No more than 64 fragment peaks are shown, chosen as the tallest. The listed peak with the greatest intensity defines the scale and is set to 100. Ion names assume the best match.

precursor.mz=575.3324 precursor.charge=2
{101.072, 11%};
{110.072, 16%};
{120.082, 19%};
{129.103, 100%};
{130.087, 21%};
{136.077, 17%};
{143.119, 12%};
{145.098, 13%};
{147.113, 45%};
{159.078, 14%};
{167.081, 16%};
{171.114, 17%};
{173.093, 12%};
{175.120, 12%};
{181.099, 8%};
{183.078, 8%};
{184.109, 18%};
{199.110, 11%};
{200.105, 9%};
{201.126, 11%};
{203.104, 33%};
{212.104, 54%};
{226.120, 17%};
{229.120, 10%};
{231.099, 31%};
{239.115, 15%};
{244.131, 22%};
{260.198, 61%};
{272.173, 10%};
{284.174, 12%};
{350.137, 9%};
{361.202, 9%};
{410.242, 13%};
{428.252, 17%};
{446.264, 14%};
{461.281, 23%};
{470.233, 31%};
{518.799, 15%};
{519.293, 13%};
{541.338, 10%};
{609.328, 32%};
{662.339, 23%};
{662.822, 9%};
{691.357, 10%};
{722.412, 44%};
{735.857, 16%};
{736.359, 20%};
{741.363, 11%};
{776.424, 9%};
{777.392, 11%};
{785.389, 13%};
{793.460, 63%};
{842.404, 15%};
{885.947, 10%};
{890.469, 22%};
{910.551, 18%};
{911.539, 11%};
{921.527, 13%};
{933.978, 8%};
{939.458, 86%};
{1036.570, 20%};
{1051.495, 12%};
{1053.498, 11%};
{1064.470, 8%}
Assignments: 147.113 -> y1 +K | 260.198 -> y2 +I | 446.264 -> y4 +AD | 609.328 -> y5 +Y | 722.412 -> y6 +L | 793.460 -> y7 +A | 461.281 -> y8++ +K | 1036.570 -> y9 +D | 229.120 -> b2 +ID | 428.252 -> b4 +KA | 541.338 -> b5 +L | 890.469 -> b8 +YAD | 129.103 -> y1-H2O | 130.087 -> y1-NH3 | 776.424 -> y7-NH3 | 410.242 -> b4-H2O | 201.126 -> a2 | 350.137 -> int(YAD) | 136.077 -> imm Y
Peptide: IDKALYADIK
Confidence in the match: secure, 99%
Molecular formula: C53H88N12O16
Calculated monoisotopic mass: 1148.6441 Da
Protein match: Ribonucleoside triphosphate reductase (C3Y92_19210, A0A4V0YRB8)
Position in protein: 539-548
Measured neutral mass: 1148.650 Da

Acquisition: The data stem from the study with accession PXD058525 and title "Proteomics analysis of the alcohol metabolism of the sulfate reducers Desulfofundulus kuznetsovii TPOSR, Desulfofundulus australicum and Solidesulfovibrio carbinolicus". Sample details: material: cells; genotype: wild type; treatment: electron donor: methanol; dose: 20 mM; medium: sulfate basal medium with cobalt and vitamin B12; time: mid-exponential phase. The proteins underwent trypsin digestion. Mass spectrometer Orbitrap Exploris 480, fragmentation HCD.